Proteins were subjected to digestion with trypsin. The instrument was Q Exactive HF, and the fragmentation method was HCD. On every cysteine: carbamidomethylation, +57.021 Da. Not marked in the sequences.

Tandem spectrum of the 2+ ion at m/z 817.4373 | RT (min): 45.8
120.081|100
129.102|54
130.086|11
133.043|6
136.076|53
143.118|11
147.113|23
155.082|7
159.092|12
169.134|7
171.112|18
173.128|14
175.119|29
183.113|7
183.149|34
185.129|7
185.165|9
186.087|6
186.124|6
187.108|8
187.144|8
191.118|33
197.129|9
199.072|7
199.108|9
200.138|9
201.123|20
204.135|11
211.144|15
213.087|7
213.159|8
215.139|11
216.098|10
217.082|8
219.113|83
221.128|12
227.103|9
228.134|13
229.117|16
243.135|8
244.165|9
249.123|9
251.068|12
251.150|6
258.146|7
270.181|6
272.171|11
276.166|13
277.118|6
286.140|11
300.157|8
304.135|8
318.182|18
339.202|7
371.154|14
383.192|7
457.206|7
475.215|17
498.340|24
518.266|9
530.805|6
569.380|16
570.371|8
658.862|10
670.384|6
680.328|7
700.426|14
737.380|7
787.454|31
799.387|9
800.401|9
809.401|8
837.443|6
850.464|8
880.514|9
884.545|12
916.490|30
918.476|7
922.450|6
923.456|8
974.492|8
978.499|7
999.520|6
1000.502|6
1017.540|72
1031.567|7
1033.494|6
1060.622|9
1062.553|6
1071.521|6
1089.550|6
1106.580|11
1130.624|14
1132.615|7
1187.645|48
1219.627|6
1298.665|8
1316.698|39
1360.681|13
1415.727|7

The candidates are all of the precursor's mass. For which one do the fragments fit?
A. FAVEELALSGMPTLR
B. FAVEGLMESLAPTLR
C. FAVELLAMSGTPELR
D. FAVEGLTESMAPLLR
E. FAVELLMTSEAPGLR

D, FAVEGLTESMAPLLR. Count of matched b and y ions: 6 for A, 7 for B, 5 for C, 11 for D and 5 for E.

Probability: 99%
Peak identities: immonium F 120.081 | y1 175.119 | a2 191.118 | b2 219.113 | VEG internal 286.140 | AVE internal 300.157 | b3 318.182 | y4 498.340 | y5 569.380 | y7 787.454 | y8 916.490 | y9 1017.540 | y10 1130.624 | y11 1187.645 | y12 1316.698